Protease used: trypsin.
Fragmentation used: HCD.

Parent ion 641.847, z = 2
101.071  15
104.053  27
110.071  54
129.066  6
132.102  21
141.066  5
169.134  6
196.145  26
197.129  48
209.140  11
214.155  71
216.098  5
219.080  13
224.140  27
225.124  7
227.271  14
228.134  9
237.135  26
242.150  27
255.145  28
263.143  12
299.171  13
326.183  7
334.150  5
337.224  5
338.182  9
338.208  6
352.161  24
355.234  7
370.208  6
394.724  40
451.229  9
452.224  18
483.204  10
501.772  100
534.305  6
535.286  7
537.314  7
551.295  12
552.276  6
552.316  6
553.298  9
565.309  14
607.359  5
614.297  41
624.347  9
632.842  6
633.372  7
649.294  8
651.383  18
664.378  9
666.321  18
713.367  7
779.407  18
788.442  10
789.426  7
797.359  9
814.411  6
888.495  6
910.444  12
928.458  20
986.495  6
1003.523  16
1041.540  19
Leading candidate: QLINTVHVDML
How sure: confident, 99%
Mods: none
Formula: C56H95N15O17S
Calculated mass: 1281.6751 Da
Explained intensity: 70%
Bond coverage: 7 of 10
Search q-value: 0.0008
Measured neutral mass: 1281.679 Da
Peptide ends: one end was not made by the enzyme
Order taken from the database: Q1-L2, H7-D9
Explained peaks:
132.102  y1
263.143  y2
614.297  y5
713.367  y6
814.411  y7
928.458  y8
1041.540  y9
242.150  b2
355.234  b3
910.444  y8-H2O
224.140  b2-H2O
225.124  b2-NH3
337.224  b3-H2O
338.208  b3-NH3
552.316  b5-H2O
553.298  b5-NH3
651.383  b6-H2O
788.442  b7-H2O
789.426  b7-NH3
394.724  b7-H2O^2
888.495  b8-NH3
1003.523  b9-NH3
501.772  b9-H2O^2
101.071  a1
214.155  a2
632.842  p-H2O^2
209.140  internal-VH-CO
216.098  internal-NT
228.134  internal-IN
237.135  internal-VH
338.182  internal-TVH
352.161  internal-HVD
451.229  internal-VHVD
452.224  internal-NTVH
483.204  internal-HVDM
104.053  imm. M
110.071  imm. H